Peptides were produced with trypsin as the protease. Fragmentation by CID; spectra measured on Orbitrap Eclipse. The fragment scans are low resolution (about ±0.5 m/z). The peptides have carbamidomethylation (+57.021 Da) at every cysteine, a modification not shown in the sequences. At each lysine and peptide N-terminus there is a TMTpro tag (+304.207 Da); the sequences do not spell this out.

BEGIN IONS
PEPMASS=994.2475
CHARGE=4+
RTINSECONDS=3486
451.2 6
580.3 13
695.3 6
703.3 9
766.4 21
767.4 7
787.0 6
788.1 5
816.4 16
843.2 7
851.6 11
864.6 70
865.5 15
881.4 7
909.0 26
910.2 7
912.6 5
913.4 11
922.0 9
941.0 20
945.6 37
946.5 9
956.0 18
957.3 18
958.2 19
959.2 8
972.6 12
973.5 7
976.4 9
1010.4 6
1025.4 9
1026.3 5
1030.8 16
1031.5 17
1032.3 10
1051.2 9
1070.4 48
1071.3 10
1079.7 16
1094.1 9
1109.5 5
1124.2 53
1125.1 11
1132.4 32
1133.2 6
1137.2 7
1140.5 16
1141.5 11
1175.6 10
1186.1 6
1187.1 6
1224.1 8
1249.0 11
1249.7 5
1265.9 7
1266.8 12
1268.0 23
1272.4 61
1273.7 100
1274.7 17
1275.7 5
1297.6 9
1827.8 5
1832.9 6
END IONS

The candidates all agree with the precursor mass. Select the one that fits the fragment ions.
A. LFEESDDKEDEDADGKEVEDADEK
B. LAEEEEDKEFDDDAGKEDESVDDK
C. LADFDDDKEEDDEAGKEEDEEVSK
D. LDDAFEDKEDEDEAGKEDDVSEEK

Best fit: A
Matched b and y ions by option: 31 for A, 8 for B, 12 for C and 11 for D.

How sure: 99%
Fragment assignments: y1 at 451.2, y2 at 580.3, y3 at 695.3, y4 at 766.4, y5 at 881.4, y6 at 1010.4, y7 at 1109.5, y10(2+) at 864.6, y11(2+) at 922.0, y12(2+) at 957.3, y14(2+) at 1079.7, y17(3+) at 945.6, y20(3+) at 1051.2, b6 at 1025.4, b7 at 1140.5, b8(2+) at 787.0, b9(2+) at 851.6, b10(2+) at 909.0, b12(2+) at 1031.5, b14(2+) at 1124.2, b17(3+) at 956.0, b20(3+) at 1070.4, b22(3+) at 1132.4, b23(3+) at 1175.6, y4 M+1 at 767.4, b6 M+1 at 1026.3, b7 M+1 at 1141.5